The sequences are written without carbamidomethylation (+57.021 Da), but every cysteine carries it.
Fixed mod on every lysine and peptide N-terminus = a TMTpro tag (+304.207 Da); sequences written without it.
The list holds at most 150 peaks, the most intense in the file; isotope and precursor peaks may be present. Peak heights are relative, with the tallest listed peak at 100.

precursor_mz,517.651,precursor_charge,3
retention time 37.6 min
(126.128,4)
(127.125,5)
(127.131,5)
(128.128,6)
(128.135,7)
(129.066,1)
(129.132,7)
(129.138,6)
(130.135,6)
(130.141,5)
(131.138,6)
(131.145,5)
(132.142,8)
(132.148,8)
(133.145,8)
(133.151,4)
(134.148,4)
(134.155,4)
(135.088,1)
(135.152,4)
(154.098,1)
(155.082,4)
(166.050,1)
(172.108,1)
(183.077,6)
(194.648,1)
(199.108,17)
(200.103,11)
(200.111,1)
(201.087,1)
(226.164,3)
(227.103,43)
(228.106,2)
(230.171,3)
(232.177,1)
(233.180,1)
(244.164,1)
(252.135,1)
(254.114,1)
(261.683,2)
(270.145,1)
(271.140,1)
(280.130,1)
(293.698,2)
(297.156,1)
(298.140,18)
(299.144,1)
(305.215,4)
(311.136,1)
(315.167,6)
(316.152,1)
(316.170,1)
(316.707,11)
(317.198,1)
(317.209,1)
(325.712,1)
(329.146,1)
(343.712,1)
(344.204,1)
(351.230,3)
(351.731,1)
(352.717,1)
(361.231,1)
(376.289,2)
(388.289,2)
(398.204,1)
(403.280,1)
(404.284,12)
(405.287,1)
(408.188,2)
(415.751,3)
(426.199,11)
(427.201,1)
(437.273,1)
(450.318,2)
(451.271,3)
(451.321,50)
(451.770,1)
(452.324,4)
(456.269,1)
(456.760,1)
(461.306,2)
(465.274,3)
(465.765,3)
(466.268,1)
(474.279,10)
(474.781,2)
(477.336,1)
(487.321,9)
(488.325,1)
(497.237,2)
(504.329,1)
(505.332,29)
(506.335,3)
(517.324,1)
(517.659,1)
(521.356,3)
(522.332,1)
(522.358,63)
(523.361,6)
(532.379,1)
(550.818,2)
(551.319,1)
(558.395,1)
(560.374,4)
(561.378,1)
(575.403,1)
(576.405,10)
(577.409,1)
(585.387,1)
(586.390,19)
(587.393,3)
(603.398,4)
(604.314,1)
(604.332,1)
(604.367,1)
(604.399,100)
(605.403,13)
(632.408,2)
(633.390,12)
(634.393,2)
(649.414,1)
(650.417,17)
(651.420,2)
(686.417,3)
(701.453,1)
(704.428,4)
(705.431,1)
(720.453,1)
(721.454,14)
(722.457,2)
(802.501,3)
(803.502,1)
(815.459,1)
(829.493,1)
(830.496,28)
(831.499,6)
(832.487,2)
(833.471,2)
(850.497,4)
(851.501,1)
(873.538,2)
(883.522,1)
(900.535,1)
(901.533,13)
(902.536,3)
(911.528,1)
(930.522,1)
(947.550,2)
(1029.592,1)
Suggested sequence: VTVPEAQAK
Probability: 0.99
Elemental formula: C57[13C]14H121N13[15N]4O20
Intensity explained: 88%
Bonds covered: 8 of 8
Source protein: Sodium/potassium/calcium exchanger 2 (Slc24a2, Q8BUN9)
Position in protein: 303-311
Peaks accounted for: 451.321 = y1, 226.164 = y1^2, 522.358 = y2, 261.683 = y2^2, 650.417 = y3, 325.712 = y3^2, 721.454 = y4, 361.231 = y4^2, 850.497 = y5, 947.550 = y6, 474.279 = y6^2, 404.284 = b1, 505.332 = b2, 604.399 = b3, 701.453 = b4, 830.496 = b5, 901.533 = b6, 1029.592 = b7, 632.408 = y3-H2O, 633.390 = y3-NH3, 317.198 = y3-NH3^2, 704.428 = y4-NH3, 352.717 = y4-NH3^2, 832.487 = y5-H2O, 833.471 = y5-NH3, 930.522 = y6-NH3, 465.274 = y6-H2O^2, 465.765 = y6-NH3^2, 487.321 = b2-H2O, 586.390 = b3-H2O, 883.522 = b6-H2O, 376.289 = a1, 477.336 = a2, 576.405 = a3, 802.501 = a5, 873.538 = a6, 172.108 = internal AQ-CO, 183.077 = internal EA-H2O, 199.108 = internal PE-CO, 200.103 = internal AQ, 201.087 = internal EA, 227.103 = internal PE, 271.140 = internal AQA, 280.130 = internal PEA-H2O, 298.140 = internal PEA, 311.136 = internal EAQ-H2O, 329.146 = internal EAQ, 426.199 = internal PEAQ, 497.237 = internal PEAQA, 305.215 = tag ion, 126.128 = tag reporter, 127.125 = tag reporter, 127.131 = tag reporter, 128.128 = tag reporter, 128.135 = tag reporter, 129.132 = tag reporter, 129.138 = tag reporter, 130.135 = tag reporter, 130.141 = tag reporter, 131.138 = tag reporter, 131.145 = tag reporter, 132.142 = tag reporter, 132.148 = tag reporter, 133.145 = tag reporter, 133.151 = tag reporter, 134.148 = tag reporter, 134.155 = tag reporter, 135.152 = tag reporter, 200.111 = internal PE-CO isotope, 228.106 = internal PE isotope, 299.144 = internal PEA isotope, 405.287 = b1 isotope, 427.201 = internal PEAQ isotope, 452.324 = y1 isotope, 466.268 = y6-NH3^2 isotope, 474.781 = y6^2 isotope, 488.325 = b2-H2O isotope, 506.335 = b2 isotope, 523.361 = y2 isotope, 577.409 = a3 isotope, 587.393 = b3-H2O isotope, 605.403 = b3 isotope, 634.393 = y3-NH3 isotope, 651.420 = y3 isotope, 705.431 = y4-NH3 isotope, 722.457 = y4 isotope, 803.502 = a5 isotope, 831.499 = b5 isotope, 851.501 = y5 isotope, 902.536 = b6 isotope

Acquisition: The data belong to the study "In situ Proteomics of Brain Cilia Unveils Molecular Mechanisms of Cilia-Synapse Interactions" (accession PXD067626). In terms of species, the sample is from Mus musculus. The sample: extract: streptavidin-enriched biotinylated proteins; fraction: fraction 6. Protease: trypsin. Fragmented using HCD.